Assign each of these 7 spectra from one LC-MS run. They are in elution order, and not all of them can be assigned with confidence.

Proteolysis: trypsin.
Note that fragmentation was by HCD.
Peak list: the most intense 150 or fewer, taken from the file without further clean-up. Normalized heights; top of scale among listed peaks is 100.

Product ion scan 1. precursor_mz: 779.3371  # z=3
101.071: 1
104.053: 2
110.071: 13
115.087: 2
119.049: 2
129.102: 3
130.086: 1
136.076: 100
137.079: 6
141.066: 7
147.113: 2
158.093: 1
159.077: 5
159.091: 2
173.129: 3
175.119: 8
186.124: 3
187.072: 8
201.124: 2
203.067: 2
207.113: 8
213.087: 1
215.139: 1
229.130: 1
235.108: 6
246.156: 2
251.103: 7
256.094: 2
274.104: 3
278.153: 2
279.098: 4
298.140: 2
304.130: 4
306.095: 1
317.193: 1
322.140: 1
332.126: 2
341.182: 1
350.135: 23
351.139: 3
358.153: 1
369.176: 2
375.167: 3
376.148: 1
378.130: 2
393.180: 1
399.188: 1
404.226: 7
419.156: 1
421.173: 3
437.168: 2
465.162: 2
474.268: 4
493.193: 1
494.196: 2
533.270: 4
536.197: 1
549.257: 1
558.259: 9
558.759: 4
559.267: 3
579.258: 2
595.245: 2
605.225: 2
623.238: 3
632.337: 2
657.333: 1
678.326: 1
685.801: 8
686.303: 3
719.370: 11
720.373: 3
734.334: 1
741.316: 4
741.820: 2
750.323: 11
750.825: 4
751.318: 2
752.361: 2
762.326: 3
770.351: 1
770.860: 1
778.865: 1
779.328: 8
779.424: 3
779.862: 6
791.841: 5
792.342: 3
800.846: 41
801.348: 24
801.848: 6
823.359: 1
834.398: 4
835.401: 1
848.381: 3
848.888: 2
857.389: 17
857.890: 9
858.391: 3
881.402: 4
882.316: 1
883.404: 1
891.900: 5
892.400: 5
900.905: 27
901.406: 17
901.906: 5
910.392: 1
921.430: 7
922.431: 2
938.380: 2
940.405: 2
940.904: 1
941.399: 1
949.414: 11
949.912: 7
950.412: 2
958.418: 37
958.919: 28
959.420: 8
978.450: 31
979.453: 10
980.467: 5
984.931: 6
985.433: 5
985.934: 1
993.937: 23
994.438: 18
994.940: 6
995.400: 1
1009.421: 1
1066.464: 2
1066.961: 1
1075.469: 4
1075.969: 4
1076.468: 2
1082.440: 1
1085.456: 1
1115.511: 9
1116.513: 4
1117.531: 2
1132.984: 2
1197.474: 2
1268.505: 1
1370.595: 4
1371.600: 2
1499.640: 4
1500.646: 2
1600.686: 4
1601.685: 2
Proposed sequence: ADYADSLTEN[Ammonia-loss]GTHGSDSVESAAR (confidence 70%)
Fragment ions: Y immonium 136.08; y16²⁺ 800.85; y19²⁺ 958.42; y10 978.45; y19²⁺ 13C 958.92; y18²⁺ 900.91; y16²⁺ 13C 801.35; b3 350.14; y20²⁺ 993.94; y20²⁺ 13C 994.44; y18²⁺ 13C 901.41; y17²⁺ 857.39; H immonium 110.07; y15²⁺ 750.32; y19-H2O²⁺ 949.41; y7 719.37; y10 13C 979.45; y11 1115.51; y17²⁺ 13C 857.89; y11²⁺ 558.26; y19²⁺ 13C2 959.42; y14²⁺ 685.80; internal YA-CO 207.11; y1 175.12; b2 187.07; y4 404.23; y9 921.43; internal DY-CO 251.10; y19-H2O²⁺ 13C 949.91; y20²⁺ 13C2 994.94; y20-H2O²⁺ 984.93; Y immonium 13C 137.08; y16²⁺ 13C2 801.85; internal YA 235.11; y18-H2O²⁺ 891.90; a2 159.08; y20-H2O²⁺ 13C 985.43; y18-H2O²⁺ 13C 892.40; y18²⁺ 13C2 901.91; y16-H2O²⁺ 791.84; y15²⁺ 13C 750.83; y5 533.27; y15-H2O²⁺ 741.32; y8 834.40; y14 1370.60; y11 13C 1116.51; y21²⁺ 1075.47; y21²⁺ 13C 1075.97; y16 1600.69; y11²⁺ 13C 558.76; internal DY 279.10; y15 1499.64; b4 421.17; b3 13C 351.14; y14²⁺ 13C 686.30; internal ADS 274.10; y17²⁺ 13C2 858.39; y17-H2O²⁺ 848.38; internal SL-CO 173.13; y7 13C 720.37; y16-H2O²⁺ 13C 792.34; y19-H2O²⁺ 13C2 950.41; y9 13C 922.43; y16 13C 1601.69; y17-H2O²⁺ 13C 848.89; y2 246.16; y14 13C 1371.60; y15 13C 1500.65; y15-H2O²⁺ 13C 741.82; y21-H2O²⁺ 1066.46; y6 632.34; internal DS 203.07; internal N[Ammonia-loss]GT 256.09; y22²⁺ 1132.98; internal DYAD 465.16; internal SL 201.12; y21²⁺ 13C2 1076.47; b3-H2O 332.13; internal YADS 437.17; b6-H2O 605.23; b5 536.20; y21-H2O²⁺ 13C 1066.96; y1-NH3 158.09; internal LT 215.14; a3 322.14; y3 317.19; y11-H2O²⁺ 549.26; y8 13C 835.40; a4 393.18; y2-NH3 229.13; y20-H2O²⁺ 13C2 985.93

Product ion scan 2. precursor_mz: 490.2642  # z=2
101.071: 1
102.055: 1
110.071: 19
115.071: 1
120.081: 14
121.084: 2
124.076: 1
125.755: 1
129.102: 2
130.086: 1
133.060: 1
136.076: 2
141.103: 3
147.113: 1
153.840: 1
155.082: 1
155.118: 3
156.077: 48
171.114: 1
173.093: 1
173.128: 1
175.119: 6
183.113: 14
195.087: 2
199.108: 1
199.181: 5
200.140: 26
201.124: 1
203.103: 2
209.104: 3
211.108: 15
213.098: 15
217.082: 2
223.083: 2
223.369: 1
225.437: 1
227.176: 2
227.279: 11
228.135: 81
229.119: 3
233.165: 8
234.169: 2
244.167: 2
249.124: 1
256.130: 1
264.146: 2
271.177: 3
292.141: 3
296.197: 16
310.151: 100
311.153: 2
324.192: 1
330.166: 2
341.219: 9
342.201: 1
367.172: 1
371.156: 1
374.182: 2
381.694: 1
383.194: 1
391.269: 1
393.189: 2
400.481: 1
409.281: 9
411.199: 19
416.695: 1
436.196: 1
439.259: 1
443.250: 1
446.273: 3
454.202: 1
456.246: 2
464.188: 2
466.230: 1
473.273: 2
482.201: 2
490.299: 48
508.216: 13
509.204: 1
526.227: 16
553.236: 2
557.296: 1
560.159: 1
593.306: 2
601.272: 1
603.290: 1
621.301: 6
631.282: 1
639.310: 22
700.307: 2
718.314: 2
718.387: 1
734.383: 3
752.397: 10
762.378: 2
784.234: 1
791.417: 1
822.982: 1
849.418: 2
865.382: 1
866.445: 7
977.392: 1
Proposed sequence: INIIDTPGH (confidence 99%)
Fragment ions: y3 310.15; b2 228.14; y1 156.08; a2 200.14; y6 639.31; y4 411.20; H immonium 110.07; y5 526.23; y2 213.10; b2-NH3 211.11; y5-H2O 508.22; y7 752.40; b3 341.22; y8 866.45; y6-H2O 621.30; internal II-CO 199.18; y3-H2O 292.14; y7-H2O 734.38; internal ID 229.12; internal IDT 330.17; y4-H2O 393.19; internal II 227.18; internal DT 217.08; y2-H2O 195.09; y3 13C 311.15; internal NIID 456.25; y8-NH3 849.42; internal PG 155.08; internal TP 199.11; internal IID 342.20; internal TP-CO 171.11; internal IIDT 443.25; internal TPG 256.13; b3-NH3 324.19; internal DTPG 371.16; internal ID-CO 201.12

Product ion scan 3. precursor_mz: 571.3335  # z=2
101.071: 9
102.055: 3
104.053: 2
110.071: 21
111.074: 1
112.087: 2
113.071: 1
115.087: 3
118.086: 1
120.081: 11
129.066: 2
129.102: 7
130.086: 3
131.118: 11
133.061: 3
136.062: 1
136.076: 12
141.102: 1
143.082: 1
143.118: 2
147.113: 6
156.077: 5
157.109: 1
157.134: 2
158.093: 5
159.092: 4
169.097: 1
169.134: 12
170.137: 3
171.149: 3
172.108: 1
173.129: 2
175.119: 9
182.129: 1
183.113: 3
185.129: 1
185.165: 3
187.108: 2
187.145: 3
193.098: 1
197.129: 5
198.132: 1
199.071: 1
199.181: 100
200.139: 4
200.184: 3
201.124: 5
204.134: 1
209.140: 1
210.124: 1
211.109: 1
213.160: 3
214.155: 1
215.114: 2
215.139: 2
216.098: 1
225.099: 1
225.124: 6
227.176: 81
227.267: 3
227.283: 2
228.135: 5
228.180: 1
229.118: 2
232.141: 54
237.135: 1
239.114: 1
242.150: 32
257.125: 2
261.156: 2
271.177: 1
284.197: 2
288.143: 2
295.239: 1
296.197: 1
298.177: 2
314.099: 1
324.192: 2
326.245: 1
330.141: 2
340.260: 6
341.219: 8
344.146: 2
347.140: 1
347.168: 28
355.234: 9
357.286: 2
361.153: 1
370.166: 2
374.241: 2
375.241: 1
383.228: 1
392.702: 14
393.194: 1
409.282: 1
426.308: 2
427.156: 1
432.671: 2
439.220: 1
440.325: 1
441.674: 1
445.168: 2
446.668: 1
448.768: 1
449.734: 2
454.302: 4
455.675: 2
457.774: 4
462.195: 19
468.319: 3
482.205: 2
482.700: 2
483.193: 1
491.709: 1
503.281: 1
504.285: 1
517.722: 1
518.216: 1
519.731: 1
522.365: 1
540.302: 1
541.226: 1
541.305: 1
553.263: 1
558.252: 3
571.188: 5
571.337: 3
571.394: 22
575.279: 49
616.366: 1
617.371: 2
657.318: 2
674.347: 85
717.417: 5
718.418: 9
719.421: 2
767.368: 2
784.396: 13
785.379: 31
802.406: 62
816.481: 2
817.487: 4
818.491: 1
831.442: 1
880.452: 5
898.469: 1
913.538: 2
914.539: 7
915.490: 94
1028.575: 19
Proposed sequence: ILLQVLDDGR (confidence 99%)
Fragment ions: a2 199.18; y8 915.49; y6 674.35; b2 227.18; y7 802.41; y2 232.14; y5 575.28; internal LQ 242.15; y7-NH3 785.38; y3 347.17; y9 1028.58; y4 462.20; y7-H2O²⁺ 392.70; y7-H2O 784.40; internal LLQ 355.23; Q immonium 101.07; y1 175.12; internal LQV 341.22; b3 340.26; internal LD-CO 201.12; internal QV 228.14; y1-NH3 158.09; internal QV-CO 200.14; internal LLQV 454.30; y5-NH3 558.25; b4 468.32; internal VL-CO 185.17; a2 13C 200.18; internal VL 213.16; y2-NH3 215.11; y6-NH3 657.32; y3-NH3 330.14; y4-NH3 445.17; R-NH3 immonium 112.09; internal LD 229.12; internal LDD 344.15; y8-NH3²⁺ 449.73; y5²⁺ 288.14; internal LQ-CO 214.16; a4 440.33; y8-NH3 898.47; y7-NH3²⁺ 393.19; y1-H2O 157.11

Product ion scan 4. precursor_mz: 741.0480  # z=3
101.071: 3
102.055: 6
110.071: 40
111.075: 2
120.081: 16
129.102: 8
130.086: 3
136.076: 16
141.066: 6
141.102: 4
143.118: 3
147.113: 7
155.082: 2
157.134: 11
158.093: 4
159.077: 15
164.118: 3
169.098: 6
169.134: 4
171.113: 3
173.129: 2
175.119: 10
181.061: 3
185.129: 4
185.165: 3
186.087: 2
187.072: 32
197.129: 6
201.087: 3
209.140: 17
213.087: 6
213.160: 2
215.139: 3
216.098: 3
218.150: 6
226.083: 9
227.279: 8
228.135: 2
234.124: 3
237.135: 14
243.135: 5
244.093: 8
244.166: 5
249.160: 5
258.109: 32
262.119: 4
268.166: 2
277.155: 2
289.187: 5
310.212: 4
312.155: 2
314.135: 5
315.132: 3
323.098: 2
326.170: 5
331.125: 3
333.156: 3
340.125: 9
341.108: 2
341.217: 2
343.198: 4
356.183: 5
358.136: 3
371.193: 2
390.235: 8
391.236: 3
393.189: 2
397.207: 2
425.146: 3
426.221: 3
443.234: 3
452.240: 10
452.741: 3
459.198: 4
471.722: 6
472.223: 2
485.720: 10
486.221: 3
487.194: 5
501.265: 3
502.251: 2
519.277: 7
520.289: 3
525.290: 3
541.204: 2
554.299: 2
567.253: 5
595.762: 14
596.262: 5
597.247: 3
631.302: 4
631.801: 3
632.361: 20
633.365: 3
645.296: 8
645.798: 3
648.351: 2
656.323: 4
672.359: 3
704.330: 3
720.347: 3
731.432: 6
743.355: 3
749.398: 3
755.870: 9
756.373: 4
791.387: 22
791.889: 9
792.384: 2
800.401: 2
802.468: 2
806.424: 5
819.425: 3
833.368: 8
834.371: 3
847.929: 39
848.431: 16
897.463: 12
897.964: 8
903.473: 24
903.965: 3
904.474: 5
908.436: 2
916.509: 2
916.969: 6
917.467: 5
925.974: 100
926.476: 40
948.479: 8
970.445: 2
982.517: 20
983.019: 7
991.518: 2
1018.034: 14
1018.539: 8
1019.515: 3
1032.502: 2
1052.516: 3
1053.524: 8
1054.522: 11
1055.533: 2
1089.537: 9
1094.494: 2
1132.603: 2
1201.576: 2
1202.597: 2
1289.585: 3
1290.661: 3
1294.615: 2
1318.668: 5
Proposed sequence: unidentified

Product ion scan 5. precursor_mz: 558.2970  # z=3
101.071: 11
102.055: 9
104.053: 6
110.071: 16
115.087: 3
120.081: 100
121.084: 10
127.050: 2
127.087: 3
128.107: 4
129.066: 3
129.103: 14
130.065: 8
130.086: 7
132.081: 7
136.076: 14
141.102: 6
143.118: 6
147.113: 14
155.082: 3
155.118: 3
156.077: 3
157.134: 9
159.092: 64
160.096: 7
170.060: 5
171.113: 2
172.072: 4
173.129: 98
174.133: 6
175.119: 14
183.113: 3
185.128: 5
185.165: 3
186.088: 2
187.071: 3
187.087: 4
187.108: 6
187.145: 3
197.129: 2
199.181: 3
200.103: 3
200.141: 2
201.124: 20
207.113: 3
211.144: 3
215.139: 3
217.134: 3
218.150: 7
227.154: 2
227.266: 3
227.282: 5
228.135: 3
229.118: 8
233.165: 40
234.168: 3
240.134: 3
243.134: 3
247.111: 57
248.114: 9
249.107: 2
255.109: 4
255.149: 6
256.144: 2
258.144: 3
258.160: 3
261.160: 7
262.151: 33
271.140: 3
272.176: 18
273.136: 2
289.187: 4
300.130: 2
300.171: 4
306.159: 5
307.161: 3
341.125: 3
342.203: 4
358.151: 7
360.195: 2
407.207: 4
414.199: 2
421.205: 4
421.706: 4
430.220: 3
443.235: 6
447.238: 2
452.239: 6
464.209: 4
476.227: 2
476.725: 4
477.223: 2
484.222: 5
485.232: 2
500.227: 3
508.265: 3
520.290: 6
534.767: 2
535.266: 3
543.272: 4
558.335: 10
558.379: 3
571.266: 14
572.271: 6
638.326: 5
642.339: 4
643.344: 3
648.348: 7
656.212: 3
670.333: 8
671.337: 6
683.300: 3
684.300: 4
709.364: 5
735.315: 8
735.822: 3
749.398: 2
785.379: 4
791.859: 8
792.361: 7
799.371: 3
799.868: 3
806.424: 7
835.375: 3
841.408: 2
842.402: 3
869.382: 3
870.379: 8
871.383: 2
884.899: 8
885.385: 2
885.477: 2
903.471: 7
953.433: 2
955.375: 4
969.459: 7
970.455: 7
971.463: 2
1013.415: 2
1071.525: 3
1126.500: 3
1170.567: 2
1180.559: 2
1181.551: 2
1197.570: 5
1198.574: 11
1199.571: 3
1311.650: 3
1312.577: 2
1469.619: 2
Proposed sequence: IAAQSIGEPGTQLTMR (confidence 90%)
Fragment ions: y1 175.12; Q immonium 101.07; a2 157.13; E immonium 102.06; y5 648.35; y7 806.42; y8 903.47; y8-H2O²⁺ 443.24; y8²⁺ 452.24; M immonium 104.05; y4 520.29; b2 185.13; y13²⁺ 709.36; y2 306.16; y3 407.21; y10-H2O 1071.53; y6 749.40

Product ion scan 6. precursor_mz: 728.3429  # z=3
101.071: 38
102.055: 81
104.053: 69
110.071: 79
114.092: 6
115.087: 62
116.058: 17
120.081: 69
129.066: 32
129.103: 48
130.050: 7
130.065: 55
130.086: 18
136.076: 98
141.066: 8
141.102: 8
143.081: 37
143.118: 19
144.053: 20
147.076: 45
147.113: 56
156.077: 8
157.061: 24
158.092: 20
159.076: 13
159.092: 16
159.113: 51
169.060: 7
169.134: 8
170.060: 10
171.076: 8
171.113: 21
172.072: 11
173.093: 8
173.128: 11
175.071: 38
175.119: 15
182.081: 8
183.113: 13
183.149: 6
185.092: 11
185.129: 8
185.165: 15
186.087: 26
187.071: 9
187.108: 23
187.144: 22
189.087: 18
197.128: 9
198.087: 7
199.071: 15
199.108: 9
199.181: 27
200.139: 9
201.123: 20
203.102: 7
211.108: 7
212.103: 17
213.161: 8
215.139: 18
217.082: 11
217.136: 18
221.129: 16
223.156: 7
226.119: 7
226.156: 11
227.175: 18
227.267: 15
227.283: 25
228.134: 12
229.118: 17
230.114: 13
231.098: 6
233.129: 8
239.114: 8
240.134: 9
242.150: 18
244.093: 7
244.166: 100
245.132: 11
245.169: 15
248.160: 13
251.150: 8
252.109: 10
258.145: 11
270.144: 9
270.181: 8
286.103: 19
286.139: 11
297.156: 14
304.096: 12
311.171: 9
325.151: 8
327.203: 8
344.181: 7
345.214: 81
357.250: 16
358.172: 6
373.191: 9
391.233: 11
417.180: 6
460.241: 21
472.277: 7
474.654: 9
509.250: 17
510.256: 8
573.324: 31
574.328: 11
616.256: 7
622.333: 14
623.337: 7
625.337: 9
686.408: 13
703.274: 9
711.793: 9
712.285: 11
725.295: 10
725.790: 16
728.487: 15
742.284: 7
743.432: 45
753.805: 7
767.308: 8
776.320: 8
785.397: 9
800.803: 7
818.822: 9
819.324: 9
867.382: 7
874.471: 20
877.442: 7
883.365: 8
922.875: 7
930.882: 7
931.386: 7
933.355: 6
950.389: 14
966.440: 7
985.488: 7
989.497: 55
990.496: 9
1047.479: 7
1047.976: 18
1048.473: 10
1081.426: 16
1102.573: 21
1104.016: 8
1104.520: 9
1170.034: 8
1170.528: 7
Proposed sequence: NAATEEYGNMIDMGILDPTK (confidence 99%)
Fragment ions: Y immonium 136.08; y3 345.21; E immonium 102.06; M immonium 104.05; y1 147.11; y9 989.50; y1-H2O 129.10; y7 743.43; y5 573.32; b2 186.09; y10 1102.57; y4 460.24; a2 158.09; y8 874.47; y1-NH3 130.09; b10 1081.43; b9 950.39; y2 248.16; y6 686.41; internal DMG 304.10; y5 13C 574.33; y9 13C 990.50; b3-H2O 239.11; y3-H2O 327.20; b6 616.26; b2-NH3 169.06; internal IDMG 417.18; b9-NH3 933.36; b4 358.17

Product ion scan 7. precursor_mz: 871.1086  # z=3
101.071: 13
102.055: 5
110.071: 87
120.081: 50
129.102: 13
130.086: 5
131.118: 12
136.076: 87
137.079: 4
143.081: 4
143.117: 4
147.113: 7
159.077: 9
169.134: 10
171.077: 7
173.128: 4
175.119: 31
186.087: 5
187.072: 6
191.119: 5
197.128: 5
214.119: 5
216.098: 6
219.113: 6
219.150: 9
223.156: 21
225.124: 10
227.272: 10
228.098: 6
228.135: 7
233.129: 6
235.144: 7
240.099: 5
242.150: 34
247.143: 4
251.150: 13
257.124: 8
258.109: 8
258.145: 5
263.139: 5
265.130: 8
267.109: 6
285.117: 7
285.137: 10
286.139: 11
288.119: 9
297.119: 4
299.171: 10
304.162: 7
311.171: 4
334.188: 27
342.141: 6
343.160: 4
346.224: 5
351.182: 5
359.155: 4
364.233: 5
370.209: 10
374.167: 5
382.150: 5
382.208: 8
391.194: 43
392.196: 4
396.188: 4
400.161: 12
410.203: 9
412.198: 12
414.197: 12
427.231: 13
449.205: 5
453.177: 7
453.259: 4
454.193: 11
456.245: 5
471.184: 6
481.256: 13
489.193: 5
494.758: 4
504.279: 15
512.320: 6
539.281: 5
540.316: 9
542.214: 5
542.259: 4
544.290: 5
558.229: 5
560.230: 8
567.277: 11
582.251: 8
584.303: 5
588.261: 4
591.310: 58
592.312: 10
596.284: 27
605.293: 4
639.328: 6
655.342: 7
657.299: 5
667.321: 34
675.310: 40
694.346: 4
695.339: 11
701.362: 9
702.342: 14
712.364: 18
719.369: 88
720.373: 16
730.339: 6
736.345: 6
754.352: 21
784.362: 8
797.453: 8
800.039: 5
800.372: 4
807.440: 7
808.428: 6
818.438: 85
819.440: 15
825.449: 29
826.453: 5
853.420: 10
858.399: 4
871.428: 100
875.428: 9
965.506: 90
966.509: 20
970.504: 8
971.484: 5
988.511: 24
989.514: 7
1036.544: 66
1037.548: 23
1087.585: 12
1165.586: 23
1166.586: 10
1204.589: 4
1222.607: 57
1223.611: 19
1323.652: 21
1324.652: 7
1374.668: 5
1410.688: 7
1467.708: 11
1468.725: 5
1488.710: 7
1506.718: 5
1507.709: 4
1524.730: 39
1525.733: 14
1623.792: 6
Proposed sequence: IQQGIDGLYVGGSTGEAFVQSLSER (confidence 99%)
Fragment ions: y8 965.51; y6 719.37; Y immonium 136.08; y7 818.44; y9 1036.54; y5 591.31; y11 1222.61; F immonium 120.08; y3 391.19; y15 1524.73; b2 242.15; y1 175.12; b8 825.45; b9 988.51; y10 1165.59; y9 13C 1037.55; y12 1323.65; y15-NH3²⁺ 754.35; y8 13C 966.51; y11 13C 1223.61; b7 712.36; y6 13C 720.37; y4 504.28; y7 13C 819.44; y15 13C 1525.73; y6-NH3 702.34; Q immonium 101.07; b4 427.23; b10 1087.59; internal QGID 414.20; b7-NH3 695.34; internal GID 286.14; y14 1467.71; b2-NH3 225.12; internal QGI 299.17; y5 13C 592.31; y10 13C 1166.59; b3 370.21; b5 540.32; internal FV-CO 219.15; y6-H2O 701.36; b4-NH3 410.20; internal TG 159.08; internal TGE 288.12; internal QQ 257.12; a8 797.45; internal GEA 258.11; b9-H2O 970.50; y2 304.16; b9 13C 989.51; b8-H2O 807.44; b6 655.34; y12 13C 1324.65; y13 1410.69; internal VQ 228.14; internal YV-CO 235.14; y16 1623.79; internal GE 187.07; internal AF 219.11; b8-NH3 808.43; a5 512.32; internal QS 216.10; internal DGLY 449.21; b8 13C 826.45; y15-H2O 1506.72; internal AF-CO 191.12; internal VGG 214.12; internal YV 263.14; internal GEA-H2O 240.10; E immonium 102.06; b9-NH3 971.48; y3-NH3 374.17; internal QG 186.09; y6-H2O²⁺ 351.18; b7-H2O 694.35; internal GIDG 343.16; internal TGEA 359.16; y3 13C 392.20; Y immonium 13C 137.08; y11-H2O 1204.59; y15-H2O 13C 1507.71; internal FV 247.14